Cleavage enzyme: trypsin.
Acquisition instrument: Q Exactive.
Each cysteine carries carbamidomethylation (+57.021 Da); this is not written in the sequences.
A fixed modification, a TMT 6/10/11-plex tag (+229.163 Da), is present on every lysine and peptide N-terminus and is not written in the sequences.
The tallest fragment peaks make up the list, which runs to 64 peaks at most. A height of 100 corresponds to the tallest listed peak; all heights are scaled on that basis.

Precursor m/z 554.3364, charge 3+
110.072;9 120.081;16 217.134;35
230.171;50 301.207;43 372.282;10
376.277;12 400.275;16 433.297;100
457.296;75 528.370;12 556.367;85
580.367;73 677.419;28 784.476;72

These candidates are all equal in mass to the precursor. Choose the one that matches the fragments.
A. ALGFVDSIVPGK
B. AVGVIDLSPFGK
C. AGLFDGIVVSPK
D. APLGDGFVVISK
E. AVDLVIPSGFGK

(B)

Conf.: 0.99
Peak assignments:
120.081  imm F
230.171  whole tag
301.207  b1
372.282  a2
376.277  y1
400.275  b2
433.297  y2
457.296  b3
528.370  a4
556.367  b4
580.367  y3
677.419  y4
784.476  b6